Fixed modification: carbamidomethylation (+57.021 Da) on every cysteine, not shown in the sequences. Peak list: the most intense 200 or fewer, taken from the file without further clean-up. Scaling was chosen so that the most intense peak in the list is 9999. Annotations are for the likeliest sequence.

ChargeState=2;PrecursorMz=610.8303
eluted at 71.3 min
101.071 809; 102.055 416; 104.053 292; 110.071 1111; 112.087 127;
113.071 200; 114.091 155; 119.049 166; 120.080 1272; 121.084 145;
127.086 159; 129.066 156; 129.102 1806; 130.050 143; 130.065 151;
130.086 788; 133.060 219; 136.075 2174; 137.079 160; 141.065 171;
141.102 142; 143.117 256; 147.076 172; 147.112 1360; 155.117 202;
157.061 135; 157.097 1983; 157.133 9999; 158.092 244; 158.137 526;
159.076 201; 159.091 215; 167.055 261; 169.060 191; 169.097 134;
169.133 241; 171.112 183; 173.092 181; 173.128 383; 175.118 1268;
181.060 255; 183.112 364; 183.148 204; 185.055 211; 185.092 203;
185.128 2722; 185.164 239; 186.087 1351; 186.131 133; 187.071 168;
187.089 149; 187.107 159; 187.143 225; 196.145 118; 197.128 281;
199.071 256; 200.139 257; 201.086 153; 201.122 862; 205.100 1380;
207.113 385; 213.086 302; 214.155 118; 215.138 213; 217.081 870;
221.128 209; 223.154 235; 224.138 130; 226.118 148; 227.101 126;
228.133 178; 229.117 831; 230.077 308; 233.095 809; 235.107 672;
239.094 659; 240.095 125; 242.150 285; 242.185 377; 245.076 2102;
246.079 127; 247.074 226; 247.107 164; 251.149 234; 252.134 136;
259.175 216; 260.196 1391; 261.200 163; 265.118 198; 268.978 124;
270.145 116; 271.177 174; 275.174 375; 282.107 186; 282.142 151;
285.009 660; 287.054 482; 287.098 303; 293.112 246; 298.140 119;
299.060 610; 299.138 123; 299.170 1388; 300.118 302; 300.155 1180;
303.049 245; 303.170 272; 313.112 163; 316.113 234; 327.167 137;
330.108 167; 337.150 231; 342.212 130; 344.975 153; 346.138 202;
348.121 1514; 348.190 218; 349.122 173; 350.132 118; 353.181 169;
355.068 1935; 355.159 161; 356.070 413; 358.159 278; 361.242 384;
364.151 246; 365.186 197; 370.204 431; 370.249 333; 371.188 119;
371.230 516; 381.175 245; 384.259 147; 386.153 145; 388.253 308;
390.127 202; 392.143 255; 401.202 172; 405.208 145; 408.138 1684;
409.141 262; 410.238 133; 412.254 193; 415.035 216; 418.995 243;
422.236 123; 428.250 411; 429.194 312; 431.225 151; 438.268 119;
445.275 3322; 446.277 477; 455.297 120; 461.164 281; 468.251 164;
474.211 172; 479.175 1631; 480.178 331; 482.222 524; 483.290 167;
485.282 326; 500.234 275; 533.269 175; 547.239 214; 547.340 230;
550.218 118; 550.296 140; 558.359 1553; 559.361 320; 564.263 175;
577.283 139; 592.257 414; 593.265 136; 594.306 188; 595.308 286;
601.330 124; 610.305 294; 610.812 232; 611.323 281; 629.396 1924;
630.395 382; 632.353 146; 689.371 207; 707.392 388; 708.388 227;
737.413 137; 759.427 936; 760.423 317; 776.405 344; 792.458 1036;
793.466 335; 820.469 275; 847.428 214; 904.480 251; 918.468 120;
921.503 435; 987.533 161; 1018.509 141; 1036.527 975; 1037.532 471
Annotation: 101.071 immonium Q | 102.055 immonium E | 129.102 y1-18 | 130.086 y1-17 | 136.075 immonium Y | 137.079 immonium Y isotope | 143.117 int(IG-28) | 147.112 y1 | 157.133 a2 | 158.092 int(GQ-28) | 158.137 a2 isotope | 171.112 int(IG) | 185.128 b2 | 186.087 int(GQ) | 186.131 b2 isotope | 187.089 int(GQ) isotope | 201.122 int(ID-28) | 207.113 int(YA-28) | 214.155 int(QL-28) | 217.081 int(DE-28) | 229.117 int(ID) | 235.107 int(YA) | 242.150 int(QL) | 242.185 y2-18 | 245.076 int(DE) | 246.079 int(DE) isotope | 260.196 y2 | 261.200 y2 isotope | 265.118 int(EY-28) | 282.142 b3-18 | 293.112 int(EY) | 299.170 int(IGQ) | 300.155 b3 | 346.138 int(EYA-18) | 348.190 int(YAI) | 358.159 int(IDE) | 364.151 int(EYA) | 371.230 y3-17 | 388.253 y3 | 390.127 int(DEY-18) | 401.202 a4 | 405.208 int(YAIG) | 408.138 int(DEY) | 409.141 int(DEY) isotope | 412.254 int(IGQL) | 428.250 y4-17 | 429.194 b4 | 445.275 y4 | 446.277 y4 isotope | 479.175 int(DEYA) | 480.178 int(DEYA) isotope | 558.359 y5 | 559.361 y5 isotope | 564.263 a5 | 592.257 b5 | 593.265 b5 isotope | 629.396 y6 | 630.395 y6 isotope | 792.458 y7 | 793.466 y7 isotope | 904.480 y8-17 | 921.503 y8 | 1018.509 y9-18 | 1036.527 y9 | 1037.532 y9 isotope
Candidates:
#1 AIDEYAIGQLK (secure)
Modifications: none
Theoretical neutral mass: 1219.6449 Da
Specificity: one end was not made by the enzyme
Residues whose order the peaks leave open: A1-I2

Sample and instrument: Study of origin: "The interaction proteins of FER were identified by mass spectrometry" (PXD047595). Taxonomy: Arabidopsis thaliana. Protease used: trypsin. Mass spectrometer: Q Exactive Plus. Fragmentation method: HCD.